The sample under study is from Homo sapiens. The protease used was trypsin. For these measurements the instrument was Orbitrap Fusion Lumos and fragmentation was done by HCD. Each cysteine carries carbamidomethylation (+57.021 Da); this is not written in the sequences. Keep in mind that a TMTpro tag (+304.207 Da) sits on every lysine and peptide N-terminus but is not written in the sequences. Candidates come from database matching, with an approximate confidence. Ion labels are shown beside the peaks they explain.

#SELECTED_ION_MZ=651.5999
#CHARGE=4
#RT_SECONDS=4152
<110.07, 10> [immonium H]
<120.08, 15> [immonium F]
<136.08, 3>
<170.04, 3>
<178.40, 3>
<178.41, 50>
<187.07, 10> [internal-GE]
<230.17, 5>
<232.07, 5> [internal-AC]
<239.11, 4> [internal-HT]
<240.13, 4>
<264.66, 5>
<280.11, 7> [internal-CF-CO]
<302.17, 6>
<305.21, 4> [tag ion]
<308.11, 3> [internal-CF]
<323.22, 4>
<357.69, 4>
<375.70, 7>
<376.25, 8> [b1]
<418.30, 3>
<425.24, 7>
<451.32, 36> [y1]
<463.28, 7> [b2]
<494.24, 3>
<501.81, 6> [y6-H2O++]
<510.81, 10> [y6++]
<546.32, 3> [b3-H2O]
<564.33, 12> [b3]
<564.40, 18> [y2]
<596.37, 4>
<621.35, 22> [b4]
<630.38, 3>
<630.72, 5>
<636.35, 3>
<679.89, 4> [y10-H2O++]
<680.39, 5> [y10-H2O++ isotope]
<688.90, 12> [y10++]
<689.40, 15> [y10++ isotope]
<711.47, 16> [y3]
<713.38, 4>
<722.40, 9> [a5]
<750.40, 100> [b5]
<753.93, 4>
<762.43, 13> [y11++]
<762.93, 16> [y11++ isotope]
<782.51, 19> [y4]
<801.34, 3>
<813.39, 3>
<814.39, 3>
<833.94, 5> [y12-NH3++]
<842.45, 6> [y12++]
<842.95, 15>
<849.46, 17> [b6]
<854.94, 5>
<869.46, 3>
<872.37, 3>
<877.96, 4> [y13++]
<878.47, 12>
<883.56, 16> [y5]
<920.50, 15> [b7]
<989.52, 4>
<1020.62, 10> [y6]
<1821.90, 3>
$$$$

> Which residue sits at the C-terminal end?
Lysine, i.e. K.

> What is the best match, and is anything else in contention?
ASTGEVACFGEGIHTAFLK
Conf.: 99%

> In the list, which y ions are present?
y1, y2, y3, y4, y5, y6, y10, y11, y12 and y13.

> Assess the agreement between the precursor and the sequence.
Theoretical m/z 651.6000; mass error -0.2 ppm.

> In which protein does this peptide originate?
Carbamoyl-phosphate synthase [ammonia], mitochondrial (CPS1, P31327), residues 1330 to 1348.

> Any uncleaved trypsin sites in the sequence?
No, none.